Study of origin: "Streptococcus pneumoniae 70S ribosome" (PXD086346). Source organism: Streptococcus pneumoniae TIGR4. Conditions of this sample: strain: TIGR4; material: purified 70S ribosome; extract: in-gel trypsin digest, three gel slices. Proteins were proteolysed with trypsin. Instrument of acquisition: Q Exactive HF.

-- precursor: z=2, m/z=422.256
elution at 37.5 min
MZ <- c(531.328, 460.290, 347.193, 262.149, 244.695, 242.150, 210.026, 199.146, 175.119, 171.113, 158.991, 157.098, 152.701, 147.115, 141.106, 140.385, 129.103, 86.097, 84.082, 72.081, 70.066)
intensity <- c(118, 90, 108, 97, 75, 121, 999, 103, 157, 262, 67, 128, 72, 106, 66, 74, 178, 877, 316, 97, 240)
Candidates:
#1 IGAAAITAR - confident
PTMs: none | Formula: C36H66N12O11 | Backbone bonds with an ion: 5 of 8 | Source protein: Serine hydroxymethyltransferase (glyA, Q97R16) | Location: 364-372 | Precursor neutral mass: 842.497 Da | Residues the ladder does not order: I1-G2, I6-A8
Peak labels: y1 (175.119), y4 (460.290), y5 (531.328), b2 (171.113), b3 (242.150), Imm-L/I (86.097)